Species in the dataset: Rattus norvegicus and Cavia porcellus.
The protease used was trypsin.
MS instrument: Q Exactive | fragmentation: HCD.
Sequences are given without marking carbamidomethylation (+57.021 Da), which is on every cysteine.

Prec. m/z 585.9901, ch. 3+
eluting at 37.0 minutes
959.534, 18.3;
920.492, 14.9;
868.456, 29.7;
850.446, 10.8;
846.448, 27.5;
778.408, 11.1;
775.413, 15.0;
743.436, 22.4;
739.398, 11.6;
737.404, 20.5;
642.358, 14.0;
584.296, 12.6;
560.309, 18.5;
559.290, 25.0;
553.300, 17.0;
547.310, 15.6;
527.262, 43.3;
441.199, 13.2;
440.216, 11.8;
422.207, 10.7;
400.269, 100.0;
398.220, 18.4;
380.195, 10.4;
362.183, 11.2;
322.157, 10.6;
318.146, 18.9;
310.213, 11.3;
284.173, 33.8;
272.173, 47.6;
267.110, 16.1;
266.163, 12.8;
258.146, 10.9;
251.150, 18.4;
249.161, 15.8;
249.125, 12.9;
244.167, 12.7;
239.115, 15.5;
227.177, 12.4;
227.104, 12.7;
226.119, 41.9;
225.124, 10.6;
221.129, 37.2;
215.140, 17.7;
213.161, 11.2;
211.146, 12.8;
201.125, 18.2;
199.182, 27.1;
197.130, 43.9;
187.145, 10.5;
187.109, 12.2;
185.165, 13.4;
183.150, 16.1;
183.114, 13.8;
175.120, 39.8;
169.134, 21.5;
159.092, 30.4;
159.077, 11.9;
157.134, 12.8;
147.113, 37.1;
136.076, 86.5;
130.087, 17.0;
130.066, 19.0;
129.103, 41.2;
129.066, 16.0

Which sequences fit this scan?
HELFPLVYIEDPRK (confident, 99%)

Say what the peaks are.
y1-18 129.103, y1-17 130.087, Y immonium 136.076, y1 147.113, a2 239.115, b2 267.110, internal PLV 310.213, b3-18 362.183, b3 380.195, y3 400.269, b4 527.262, b6 737.404, y7 920.492

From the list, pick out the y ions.
y1, y3 and y7.